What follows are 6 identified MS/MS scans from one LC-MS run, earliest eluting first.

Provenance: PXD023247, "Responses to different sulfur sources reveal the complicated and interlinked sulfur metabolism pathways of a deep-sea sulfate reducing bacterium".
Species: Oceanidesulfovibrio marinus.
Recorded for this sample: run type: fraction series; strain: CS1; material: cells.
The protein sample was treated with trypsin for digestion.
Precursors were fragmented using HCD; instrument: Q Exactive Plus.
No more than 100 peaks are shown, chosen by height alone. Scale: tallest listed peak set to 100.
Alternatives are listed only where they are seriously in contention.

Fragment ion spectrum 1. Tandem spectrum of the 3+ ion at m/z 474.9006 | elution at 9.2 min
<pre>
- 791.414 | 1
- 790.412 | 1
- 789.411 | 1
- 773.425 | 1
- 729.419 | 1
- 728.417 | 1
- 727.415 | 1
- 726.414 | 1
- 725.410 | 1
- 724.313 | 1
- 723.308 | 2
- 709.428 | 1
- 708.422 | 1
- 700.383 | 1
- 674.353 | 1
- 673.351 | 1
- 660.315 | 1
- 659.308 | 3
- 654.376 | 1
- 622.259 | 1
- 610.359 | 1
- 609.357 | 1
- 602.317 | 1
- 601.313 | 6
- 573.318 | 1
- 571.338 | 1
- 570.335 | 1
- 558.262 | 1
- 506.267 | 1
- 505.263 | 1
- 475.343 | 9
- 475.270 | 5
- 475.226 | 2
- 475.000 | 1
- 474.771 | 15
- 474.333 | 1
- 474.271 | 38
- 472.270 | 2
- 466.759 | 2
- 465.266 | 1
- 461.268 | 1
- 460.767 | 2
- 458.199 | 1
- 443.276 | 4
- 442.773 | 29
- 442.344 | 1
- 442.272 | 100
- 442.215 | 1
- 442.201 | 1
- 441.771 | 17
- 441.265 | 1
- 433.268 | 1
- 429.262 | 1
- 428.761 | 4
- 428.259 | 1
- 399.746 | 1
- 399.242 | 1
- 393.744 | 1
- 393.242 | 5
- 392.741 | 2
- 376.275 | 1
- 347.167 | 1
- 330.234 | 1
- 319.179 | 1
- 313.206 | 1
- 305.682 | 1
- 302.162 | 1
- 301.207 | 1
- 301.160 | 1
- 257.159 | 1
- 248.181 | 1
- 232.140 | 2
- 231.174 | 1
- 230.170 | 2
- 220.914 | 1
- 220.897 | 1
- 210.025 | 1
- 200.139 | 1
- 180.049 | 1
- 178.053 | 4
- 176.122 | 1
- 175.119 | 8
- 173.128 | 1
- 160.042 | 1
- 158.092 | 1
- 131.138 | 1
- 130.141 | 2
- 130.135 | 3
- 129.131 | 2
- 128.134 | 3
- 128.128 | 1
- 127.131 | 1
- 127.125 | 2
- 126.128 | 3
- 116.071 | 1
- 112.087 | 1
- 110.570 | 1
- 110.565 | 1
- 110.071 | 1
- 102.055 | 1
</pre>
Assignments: 175.119 -> y1, 601.313 -> b4, 130.135 -> reporter ion, 126.128 -> reporter ion, 659.308 -> y6-CH4SO, 128.134 -> reporter ion, 232.140 -> y2, 129.131 -> reporter ion, 472.270 -> b3, 127.125 -> reporter ion, 230.170 -> tag ion, 723.308 -> y6, 130.141 -> reporter ion, 158.092 -> y1-NH3, 131.138 -> reporter ion, 573.318 -> a4, 602.317 -> b4 isotope, 176.122 -> y1 isotope, 102.055 -> E immonium, 622.259 -> y5, 558.262 -> y5-CH4SO, 301.207 -> b1, 458.199 -> y4-NH3, 112.087 -> R-NH3 immonium, 660.315 -> y6-CH4SO isotope, 128.128 -> reporter ion, 127.131 -> reporter ion, 347.167 -> y3, 700.383 -> b5, 330.234 -> a2, 231.174 -> tag ion isotope, 724.313 -> y6 isotope
Candidates:
1. (tmt)-AGNEVTM(ox)QDGR (fairly confident, 90%)

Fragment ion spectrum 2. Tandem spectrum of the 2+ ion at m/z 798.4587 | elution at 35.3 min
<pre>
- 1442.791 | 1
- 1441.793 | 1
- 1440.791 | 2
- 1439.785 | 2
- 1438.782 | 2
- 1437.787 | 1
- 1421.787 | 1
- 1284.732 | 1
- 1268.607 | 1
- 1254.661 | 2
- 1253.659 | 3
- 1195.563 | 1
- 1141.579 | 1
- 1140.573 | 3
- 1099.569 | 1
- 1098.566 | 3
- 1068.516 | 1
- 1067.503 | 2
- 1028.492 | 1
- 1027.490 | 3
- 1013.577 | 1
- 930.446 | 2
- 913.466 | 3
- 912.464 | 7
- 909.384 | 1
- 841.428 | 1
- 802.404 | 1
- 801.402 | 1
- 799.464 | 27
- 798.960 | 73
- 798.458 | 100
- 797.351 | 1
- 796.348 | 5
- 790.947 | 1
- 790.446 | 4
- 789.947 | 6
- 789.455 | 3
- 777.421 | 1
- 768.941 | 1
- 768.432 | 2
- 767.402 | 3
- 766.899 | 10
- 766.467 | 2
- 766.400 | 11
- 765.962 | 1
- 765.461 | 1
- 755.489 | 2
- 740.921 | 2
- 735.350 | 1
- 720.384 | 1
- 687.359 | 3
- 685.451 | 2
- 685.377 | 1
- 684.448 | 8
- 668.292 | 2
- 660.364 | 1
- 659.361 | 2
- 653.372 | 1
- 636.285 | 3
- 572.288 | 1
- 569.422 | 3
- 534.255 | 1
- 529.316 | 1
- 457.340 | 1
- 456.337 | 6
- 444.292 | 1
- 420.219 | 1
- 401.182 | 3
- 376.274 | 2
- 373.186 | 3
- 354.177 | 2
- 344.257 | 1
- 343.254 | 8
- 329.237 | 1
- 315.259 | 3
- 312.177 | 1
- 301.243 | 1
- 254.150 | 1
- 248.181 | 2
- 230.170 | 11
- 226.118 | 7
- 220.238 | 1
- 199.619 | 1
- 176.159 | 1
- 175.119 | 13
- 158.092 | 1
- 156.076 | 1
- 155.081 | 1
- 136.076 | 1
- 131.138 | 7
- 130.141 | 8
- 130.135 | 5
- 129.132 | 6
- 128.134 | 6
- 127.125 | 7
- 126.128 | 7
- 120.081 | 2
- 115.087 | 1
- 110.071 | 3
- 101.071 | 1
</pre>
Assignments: 798.458 -> precursor++, 798.960 -> precursor++ isotope, 799.464 -> precursor++ 2nd isotope, 175.119 -> y1, 766.400 -> y8-H2O, 230.170 -> tag ion, 343.254 -> b1, 684.448 -> b4, 130.141 -> reporter ion, 131.138 -> reporter ion, 912.464 -> y10, 127.125 -> reporter ion, 126.128 -> reporter ion, 129.132 -> reporter ion, 128.134 -> reporter ion, 789.947 -> precursor-NH3++, 456.337 -> b2, 130.135 -> reporter ion, 790.446 -> precursor-NH3++ isotope, 569.422 -> b3, 913.466 -> y10 isotope, 110.071 -> H immonium, 767.402 -> y8-H2O isotope, 1253.659 -> y13, 315.259 -> a1, 1027.490 -> y11, 789.455 -> precursor-H2O++, 1140.573 -> y12, 685.451 -> b4 isotope, 1254.661 -> y13 isotope, 755.489 -> b5, 1141.579 -> y12 isotope, 344.257 -> b1 isotope, 1028.492 -> y11 isotope, 841.428 -> y9, 790.947 -> precursor-NH3++ 2nd isotope, 457.340 -> b2 isotope, 158.092 -> y1-NH3, 1421.787 -> b13, 1013.577 -> b9, 312.177 -> y2, 1284.732 -> b12
Candidates:
1. (tmt)-LLLDAGSGGLASHR (confident, 99%)

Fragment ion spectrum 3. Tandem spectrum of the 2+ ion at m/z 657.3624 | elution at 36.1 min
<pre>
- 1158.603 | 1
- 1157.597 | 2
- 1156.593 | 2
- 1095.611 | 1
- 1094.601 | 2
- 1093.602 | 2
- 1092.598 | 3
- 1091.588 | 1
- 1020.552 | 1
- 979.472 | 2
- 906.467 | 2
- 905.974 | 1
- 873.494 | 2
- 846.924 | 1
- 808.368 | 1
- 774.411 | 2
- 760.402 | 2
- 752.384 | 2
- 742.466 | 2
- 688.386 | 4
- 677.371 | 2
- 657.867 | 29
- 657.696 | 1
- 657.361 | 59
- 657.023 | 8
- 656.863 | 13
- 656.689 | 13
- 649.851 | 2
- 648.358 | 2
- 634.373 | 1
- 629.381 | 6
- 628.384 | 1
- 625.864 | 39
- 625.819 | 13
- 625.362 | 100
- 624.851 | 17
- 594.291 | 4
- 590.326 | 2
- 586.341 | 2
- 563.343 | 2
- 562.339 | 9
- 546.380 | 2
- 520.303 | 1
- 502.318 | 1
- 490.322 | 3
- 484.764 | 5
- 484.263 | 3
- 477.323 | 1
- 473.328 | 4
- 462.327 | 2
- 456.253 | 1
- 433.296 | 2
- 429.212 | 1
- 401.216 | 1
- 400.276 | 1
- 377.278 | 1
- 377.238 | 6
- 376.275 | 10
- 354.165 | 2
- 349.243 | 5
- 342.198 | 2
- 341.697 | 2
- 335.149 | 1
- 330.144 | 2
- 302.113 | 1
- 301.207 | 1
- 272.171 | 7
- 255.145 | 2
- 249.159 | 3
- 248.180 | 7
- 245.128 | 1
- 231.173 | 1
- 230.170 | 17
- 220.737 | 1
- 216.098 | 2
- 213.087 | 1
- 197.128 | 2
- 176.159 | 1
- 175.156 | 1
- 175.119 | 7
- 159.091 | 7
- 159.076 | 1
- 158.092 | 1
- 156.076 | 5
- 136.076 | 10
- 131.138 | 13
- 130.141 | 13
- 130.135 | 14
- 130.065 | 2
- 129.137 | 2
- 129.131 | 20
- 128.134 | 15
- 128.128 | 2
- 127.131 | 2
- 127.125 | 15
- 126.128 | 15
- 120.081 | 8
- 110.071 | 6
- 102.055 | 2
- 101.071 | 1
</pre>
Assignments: 625.362 -> precursor-CH4SO++, 657.361 -> precursor++, 625.864 -> precursor-CH4SO++ isotope, 657.867 -> precursor++ isotope, 129.131 -> reporter ion, 230.170 -> tag ion, 126.128 -> reporter ion, 127.125 -> reporter ion, 128.134 -> reporter ion, 130.135 -> reporter ion, 131.138 -> reporter ion, 130.141 -> reporter ion, 376.275 -> y1, 562.339 -> y3, 120.081 -> F immonium, 377.238 -> b1, 349.243 -> a1, 688.386 -> b4-CH4SO, 490.322 -> b2, 760.402 -> y5-CH4SO, 102.055 -> E immonium, 752.384 -> b4, 648.358 -> precursor-H2O++, 563.343 -> y3 isotope, 129.137 -> reporter ion, 677.371 -> y4, 128.128 -> reporter ion, 462.327 -> a2, 127.131 -> reporter ion, 231.173 -> tag ion isotope, 377.278 -> y1 isotope
Candidates:
1. (tmt)-FLM(ox)DGEK(tmt) (fairly confident, 90%)

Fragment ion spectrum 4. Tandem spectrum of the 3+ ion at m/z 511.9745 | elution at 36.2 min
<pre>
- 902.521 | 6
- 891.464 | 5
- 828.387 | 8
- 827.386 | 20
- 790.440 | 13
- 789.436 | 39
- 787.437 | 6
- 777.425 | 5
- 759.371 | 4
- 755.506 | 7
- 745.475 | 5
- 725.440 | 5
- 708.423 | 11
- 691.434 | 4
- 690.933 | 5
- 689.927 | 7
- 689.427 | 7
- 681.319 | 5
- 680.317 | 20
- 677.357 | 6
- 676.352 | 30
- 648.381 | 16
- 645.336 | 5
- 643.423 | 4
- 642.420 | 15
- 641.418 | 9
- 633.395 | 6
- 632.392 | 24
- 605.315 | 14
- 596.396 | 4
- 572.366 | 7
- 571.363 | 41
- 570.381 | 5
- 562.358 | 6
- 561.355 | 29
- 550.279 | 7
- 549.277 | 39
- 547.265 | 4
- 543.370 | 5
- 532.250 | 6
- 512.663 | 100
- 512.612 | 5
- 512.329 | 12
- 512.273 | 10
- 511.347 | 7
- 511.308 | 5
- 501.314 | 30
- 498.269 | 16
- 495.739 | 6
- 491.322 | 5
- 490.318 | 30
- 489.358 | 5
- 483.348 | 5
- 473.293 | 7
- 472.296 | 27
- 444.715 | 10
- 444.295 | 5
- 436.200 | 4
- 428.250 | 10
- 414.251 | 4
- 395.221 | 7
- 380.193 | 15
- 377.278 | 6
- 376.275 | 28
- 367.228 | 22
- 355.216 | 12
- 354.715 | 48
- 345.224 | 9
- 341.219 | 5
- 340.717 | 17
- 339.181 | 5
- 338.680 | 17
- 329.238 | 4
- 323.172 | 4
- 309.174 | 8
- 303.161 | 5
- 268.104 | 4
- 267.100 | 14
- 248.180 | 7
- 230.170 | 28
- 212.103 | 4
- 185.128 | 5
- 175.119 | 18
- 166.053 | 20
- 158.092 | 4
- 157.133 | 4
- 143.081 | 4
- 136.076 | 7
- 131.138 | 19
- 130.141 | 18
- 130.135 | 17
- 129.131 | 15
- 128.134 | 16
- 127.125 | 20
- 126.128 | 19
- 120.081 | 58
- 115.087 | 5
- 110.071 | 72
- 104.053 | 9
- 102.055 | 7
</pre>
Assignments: 789.436 -> b5, 490.318 -> y2, 676.352 -> b4, 561.355 -> y3, 230.170 -> tag ion, 376.275 -> y1, 632.392 -> y4, 127.125 -> reporter ion, 126.128 -> reporter ion, 131.138 -> reporter ion, 130.141 -> reporter ion, 130.135 -> reporter ion, 128.134 -> reporter ion, 129.131 -> reporter ion, 605.315 -> b3, 790.440 -> b5 isotope, 104.053 -> M immonium, 473.293 -> y2-NH3, 102.055 -> E immonium, 677.357 -> b4 isotope, 377.278 -> y1 isotope, 633.395 -> y4 isotope, 562.358 -> y3 isotope, 902.521 -> b6, 745.475 -> y5, 491.322 -> y2 isotope, 725.440 -> b5-CH4SO, 329.238 -> b1
Candidates:
1. (tmt)-VM(ox)EALLAANK(tmt) (confident, 99%)
Looks chimeric with: (tmt)-LEVHFMPNYR (3+, m/z 512.27): 175.119 -> y1, 472.296 -> b2, 549.277 -> y4, 571.363 -> b3, 680.317 -> y5, 708.423 -> b4, 827.386 -> y6

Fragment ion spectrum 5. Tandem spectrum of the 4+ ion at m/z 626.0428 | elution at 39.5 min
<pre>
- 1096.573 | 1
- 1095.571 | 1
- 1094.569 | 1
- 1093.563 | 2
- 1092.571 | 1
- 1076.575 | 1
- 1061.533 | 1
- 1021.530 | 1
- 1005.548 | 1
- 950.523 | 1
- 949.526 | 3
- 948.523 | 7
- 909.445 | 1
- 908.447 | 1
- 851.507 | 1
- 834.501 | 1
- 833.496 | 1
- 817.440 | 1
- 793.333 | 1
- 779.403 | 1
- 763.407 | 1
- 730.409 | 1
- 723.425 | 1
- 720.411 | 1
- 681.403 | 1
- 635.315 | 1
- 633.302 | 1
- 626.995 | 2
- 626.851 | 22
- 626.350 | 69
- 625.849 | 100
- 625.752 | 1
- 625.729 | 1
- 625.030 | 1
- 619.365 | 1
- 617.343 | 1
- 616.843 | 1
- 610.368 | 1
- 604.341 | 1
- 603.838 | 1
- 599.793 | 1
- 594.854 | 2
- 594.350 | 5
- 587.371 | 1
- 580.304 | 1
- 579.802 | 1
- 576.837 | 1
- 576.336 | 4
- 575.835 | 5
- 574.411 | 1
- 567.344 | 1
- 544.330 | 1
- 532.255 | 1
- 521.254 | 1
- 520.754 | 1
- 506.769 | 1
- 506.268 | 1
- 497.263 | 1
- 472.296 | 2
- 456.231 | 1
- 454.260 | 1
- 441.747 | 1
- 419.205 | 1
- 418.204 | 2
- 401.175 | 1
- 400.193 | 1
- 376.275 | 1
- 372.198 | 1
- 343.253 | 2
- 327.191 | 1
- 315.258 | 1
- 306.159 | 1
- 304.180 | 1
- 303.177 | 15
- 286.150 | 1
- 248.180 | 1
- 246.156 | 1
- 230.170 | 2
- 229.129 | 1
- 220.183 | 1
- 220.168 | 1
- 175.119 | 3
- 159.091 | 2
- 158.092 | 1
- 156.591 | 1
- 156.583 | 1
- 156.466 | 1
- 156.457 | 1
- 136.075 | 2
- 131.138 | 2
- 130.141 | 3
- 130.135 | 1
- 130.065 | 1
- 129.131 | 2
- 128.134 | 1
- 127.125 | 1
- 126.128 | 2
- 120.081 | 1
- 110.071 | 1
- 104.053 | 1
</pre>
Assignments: 130.141 -> reporter ion, 175.119 -> y1, 131.138 -> reporter ion, 129.131 -> reporter ion, 230.170 -> tag ion, 136.075 -> Y immonium, 159.091 -> W immonium, 126.128 -> reporter ion, 127.125 -> reporter ion, 110.071 -> H immonium, 130.135 -> reporter ion, 506.268 -> b7++, 579.802 -> b8++, 120.081 -> F immonium, 128.134 -> reporter ion, 793.333 -> y6, 532.255 -> y4, 158.092 -> y1-NH3, 506.769 -> b7++ isotope, 497.263 -> b7-H2O++, 454.260 -> b2, 567.344 -> b3, 306.159 -> y2, 633.302 -> y5, 580.304 -> b8++ isotope, 104.053 -> M immonium, 441.747 -> b6++
Candidates:
1. (tmt)-SHIIDSEFYGGSWC(cam)TPEMR (confident, 99%)

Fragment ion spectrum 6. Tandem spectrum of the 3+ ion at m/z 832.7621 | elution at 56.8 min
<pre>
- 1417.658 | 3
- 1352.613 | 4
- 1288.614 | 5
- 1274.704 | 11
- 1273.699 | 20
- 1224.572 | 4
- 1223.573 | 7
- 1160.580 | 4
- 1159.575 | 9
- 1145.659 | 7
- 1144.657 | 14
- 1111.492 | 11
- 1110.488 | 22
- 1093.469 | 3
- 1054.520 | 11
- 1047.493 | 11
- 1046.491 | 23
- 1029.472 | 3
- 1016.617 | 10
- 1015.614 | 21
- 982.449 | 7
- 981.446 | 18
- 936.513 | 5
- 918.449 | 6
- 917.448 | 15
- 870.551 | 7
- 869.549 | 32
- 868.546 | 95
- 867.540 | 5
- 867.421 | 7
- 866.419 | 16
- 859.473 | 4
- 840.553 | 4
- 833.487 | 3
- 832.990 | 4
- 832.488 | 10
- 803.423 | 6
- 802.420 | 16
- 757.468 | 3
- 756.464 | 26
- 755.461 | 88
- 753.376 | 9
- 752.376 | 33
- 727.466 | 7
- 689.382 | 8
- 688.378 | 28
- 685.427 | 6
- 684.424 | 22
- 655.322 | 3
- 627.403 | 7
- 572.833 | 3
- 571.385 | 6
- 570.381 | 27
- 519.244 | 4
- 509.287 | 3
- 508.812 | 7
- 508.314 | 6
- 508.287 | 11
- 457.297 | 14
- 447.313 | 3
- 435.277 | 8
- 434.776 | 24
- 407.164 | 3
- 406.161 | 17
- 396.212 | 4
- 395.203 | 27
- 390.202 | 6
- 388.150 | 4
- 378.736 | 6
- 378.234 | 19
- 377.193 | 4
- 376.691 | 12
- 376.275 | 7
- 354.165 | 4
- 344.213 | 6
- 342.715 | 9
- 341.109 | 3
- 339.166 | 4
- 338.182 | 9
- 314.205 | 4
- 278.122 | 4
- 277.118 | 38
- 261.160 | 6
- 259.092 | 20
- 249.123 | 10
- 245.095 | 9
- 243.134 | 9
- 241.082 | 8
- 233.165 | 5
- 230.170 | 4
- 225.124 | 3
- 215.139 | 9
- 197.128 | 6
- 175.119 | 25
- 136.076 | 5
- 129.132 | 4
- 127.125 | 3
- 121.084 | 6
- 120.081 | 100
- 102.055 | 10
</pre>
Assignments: 120.081 -> F immonium, 868.546 -> b7, 755.461 -> b6, 277.118 -> internal FE, 752.376 -> y6, 869.549 -> b7 isotope, 688.378 -> y6-CH4SO, 395.203 -> y3, 570.381 -> b3, 756.464 -> b6 isotope, 175.119 -> y1, 1046.491 -> y9-CH4SO, 684.424 -> b5, 1110.488 -> y9, 1015.614 -> b8, 259.092 -> internal EE, 1273.699 -> b10, 981.446 -> y8, 406.161 -> internal FEE, 866.419 -> y7, 802.420 -> y7-CH4SO, 917.448 -> y8-CH4SO, 457.297 -> b2, 1144.657 -> b9, 376.691 -> y6++, 1274.704 -> b10 isotope, 508.287 -> y4, 1047.493 -> y9-CH4SO isotope, 1111.492 -> y9 isotope, 1016.617 -> b8 isotope, 249.123 -> internal FE-CO, 102.055 -> E immonium, 245.095 -> internal PM(ox), 215.139 -> internal EI-CO, 1159.575 -> y10-CH4SO, 753.376 -> y6 isotope, 243.134 -> internal EI, 338.182 -> y2, 241.082 -> internal EE-H2O, 689.382 -> y6-CH4SO isotope, 982.449 -> y8 isotope, 727.466 -> a6, 627.403 -> b4, 1145.659 -> b9 isotope, 870.551 -> b7 2nd isotope, 1223.573 -> y10, 867.421 -> y7 isotope, 918.449 -> y8-CH4SO isotope, 803.423 -> y7-CH4SO isotope, 685.427 -> b5 isotope, 121.084 -> F immonium isotope, 571.385 -> b3 isotope, 261.160 -> internal LF, 344.213 -> b1, 390.202 -> internal LFE, 233.165 -> internal LF-CO, 136.076 -> Y immonium, 1288.614 -> y11-CH4SO, 1160.580 -> y10-CH4SO isotope, 388.150 -> internal FEE-H2O, 278.122 -> internal FE isotope, 129.132 -> reporter ion, 1224.572 -> y10 isotope, 377.193 -> y3-H2O, 840.553 -> a7, 1352.613 -> y11, 519.244 -> internal LFEE, 230.170 -> tag ion, 757.468 -> b6 2nd isotope, 1093.469 -> y9-NH3, 655.322 -> y5, 127.125 -> reporter ion, 1417.658 -> y12-CH4SO, 225.124 -> internal EI-H2O, 509.287 -> y4 isotope, 407.164 -> internal FEE isotope
Candidates:
1. (tmt)-NLIGGALFEEIEDNPM(ox)LGYR (confident, 99%)